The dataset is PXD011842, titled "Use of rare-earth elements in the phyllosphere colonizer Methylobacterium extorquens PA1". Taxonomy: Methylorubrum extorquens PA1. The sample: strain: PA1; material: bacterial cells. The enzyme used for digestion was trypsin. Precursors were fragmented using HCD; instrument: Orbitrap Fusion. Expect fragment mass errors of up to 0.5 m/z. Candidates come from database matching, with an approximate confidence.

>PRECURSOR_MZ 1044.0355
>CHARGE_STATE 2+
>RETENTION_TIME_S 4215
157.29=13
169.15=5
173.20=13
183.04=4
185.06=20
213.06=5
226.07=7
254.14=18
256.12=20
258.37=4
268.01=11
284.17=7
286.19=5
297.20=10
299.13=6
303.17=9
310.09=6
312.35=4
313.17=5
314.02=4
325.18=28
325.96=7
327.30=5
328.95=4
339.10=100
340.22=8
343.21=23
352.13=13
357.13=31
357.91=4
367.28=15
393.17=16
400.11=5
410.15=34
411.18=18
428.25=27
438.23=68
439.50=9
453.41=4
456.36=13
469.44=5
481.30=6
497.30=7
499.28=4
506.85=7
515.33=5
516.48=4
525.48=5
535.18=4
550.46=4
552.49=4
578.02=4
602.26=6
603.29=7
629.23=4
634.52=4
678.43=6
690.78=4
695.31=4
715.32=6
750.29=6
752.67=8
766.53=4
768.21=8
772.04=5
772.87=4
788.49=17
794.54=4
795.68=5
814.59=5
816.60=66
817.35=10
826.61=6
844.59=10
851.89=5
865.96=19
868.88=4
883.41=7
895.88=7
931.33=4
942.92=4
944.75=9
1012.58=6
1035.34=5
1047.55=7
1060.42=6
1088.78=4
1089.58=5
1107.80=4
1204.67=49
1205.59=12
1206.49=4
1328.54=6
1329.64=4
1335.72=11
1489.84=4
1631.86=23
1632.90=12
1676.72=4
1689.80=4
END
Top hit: ALATVPAGAMPYGVSVSPDGAR (0.50); AIATVPAGAMPYGVSVSPDGAR (0.50)
Measured neutral mass: 2086.056 Da
Peak labels, taking the likeliest candidate:
303.17,y(3)
515.33,y(5)
602.26,y(6)
788.49,y(8)
1204.67,y(12)
1335.72,y(13)
768.21,y(16)++
1631.86,y(17)
816.60,y(17)++
865.96,y(18)++
185.06,b(2)
256.12,b(3)
357.13,b(4)
456.36,b(5)
752.67,b(9)
883.41,b(10)
286.19,y(3)-NH3
497.30,y(5)-H2O
1089.58,y(11)-H2O
438.23,b(5)-H2O
157.29,a(2)
428.25,a(5)
525.48,a(6)
1205.59,y(12) M+1
1632.90,y(17) M+1